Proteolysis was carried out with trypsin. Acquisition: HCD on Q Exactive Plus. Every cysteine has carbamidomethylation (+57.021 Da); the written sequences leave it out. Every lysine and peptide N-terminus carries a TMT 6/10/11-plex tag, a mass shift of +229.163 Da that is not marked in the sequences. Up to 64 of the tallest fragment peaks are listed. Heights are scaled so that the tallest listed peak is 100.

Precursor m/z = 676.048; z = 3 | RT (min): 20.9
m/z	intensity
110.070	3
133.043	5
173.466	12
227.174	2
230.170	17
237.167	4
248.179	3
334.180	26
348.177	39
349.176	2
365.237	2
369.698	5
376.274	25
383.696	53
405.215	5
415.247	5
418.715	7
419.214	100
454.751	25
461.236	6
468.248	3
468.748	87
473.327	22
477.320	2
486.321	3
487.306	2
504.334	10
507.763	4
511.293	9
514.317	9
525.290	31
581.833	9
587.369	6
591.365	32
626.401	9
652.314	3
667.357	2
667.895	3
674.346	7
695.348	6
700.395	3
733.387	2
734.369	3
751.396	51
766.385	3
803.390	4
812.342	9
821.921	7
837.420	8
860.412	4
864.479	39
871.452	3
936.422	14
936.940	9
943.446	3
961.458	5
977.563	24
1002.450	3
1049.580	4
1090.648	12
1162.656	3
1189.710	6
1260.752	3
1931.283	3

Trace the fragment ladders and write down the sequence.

At charge 3+, a precursor m/z of 676.048 gives a neutral mass of 2025.122 Da.

y fragments, read from the C-terminus, starting with one water and one proton (19.018):
y1 376.274: +357.256 = K(+229.16)
y2 504.334: +128.060 = Q
y3 591.365: +87.031 = S
y4 751.396: +160.031 = C(+57.02)
y5 864.479: +113.083 = L/I
y6 977.563: +113.084 = L/I
y7 1090.648: +113.085 = L/I
y8 1189.710: +99.062 = V
y9 1260.752: +71.042 = A
MH+ minus the last y ion: 765.38 = an unread stretch

From a start of one proton (1.007), the b ions read from the N-terminal end:
b2 461.236: +460.229 = possibly A + C(+57.02), after taking off the terminal +229.16
b4 695.348: +234.112 = possibly A + Y, or F + S, or H + P
b5 766.385: +71.037 = A
b6 837.420: +71.035 = A
b8 1049.580: +212.160 = possibly L/I + V
b9 1162.656: +113.076 = L/I

That gives [gap 460.229][gap 234.112]AAVLLLCSQK; these steps do not settle the rest. Each L may be isoleucine.

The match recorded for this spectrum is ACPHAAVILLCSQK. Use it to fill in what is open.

460.229 = (tmt)-AC(cam) (calculated 460.231)
234.112 = PH (calculated 234.112)
The peptide's calculated mass is 2025.127 Da.

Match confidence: confident, 99%
Fragment matches: immonium H at 110.070 | immonium C(cam) at 133.043 | int IL at 227.174 | intact tag at 230.170 | b4^2+ at 348.177 | y1 at 376.274 | b5^2+ at 383.696 | b6^2+ at 419.214 | b2 at 461.236 | b7^2+ at 468.748 | y2-18 at 486.321 | y2-17 at 487.306 | y2 at 504.334 | b8^2+ at 525.290 | b9^2+ at 581.833 | y3 at 591.365 | a4 at 667.357 | b4 at 695.348 | y4-18 at 733.387 | y4-17 at 734.369 | y4 at 751.396 | b5 at 766.385 | b6 at 837.420 | y5 at 864.479 | y6 at 977.563 | b8 at 1049.580 | y7 at 1090.648 | b9 at 1162.656 | y8 at 1189.710 | y9 at 1260.752